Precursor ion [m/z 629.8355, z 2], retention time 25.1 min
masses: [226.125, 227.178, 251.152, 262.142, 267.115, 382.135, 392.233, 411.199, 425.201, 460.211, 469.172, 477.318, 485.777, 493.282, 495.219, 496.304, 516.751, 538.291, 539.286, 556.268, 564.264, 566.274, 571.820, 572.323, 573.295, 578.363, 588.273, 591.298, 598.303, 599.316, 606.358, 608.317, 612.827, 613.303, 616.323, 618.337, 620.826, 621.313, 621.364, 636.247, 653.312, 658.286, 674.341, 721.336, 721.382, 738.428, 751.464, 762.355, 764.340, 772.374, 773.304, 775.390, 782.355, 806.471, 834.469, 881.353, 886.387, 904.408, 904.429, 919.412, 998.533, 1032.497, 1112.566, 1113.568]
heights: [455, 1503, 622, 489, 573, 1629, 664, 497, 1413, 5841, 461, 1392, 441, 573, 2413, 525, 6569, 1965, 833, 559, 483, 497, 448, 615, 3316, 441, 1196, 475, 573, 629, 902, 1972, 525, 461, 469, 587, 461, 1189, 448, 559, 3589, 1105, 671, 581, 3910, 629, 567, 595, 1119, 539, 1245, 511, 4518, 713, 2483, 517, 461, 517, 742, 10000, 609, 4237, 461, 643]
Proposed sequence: LLIHEDIYDK
Estimated probability: 85%
Also possible: LIIHEDIYDK (confidence 15%)
Mods: none | Theoretical neutral mass: 1257.6605 Da | Precursor mass error: -3.2 ppm | Intensity explained: 71% | Cleavages seen: 9 of 9 | Neutral mass: 1257.656 Da | Stretches of unproven order: none
Labelled peaks (first sequence):
227.178,b2
251.152,int IH
262.142,y2
382.135,int HED
425.201,y3
460.211,y7++
477.318,b4
495.219,int IHED
516.751,y8++
538.291,y4
573.295,y9++
578.363,a5
606.358,b5
620.826,p-H2O++
621.313,p-NH3++
653.312,y5
721.382,b6
764.340,y6-H2O
782.355,y6
806.471,a7
834.469,b7
919.412,y7
1032.497,y8
1112.566,b9

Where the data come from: This one is from Flavobacterium sp. F52. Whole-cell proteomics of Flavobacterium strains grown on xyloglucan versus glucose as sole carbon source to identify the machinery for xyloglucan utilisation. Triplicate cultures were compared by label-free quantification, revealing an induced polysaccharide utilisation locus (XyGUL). Experimental condition: strain: DSM2064 (UW101); material: whole cells; medium: minimal A medium with xyloglucan. Digestion: trypsin. Instrument: Orbitrap Fusion.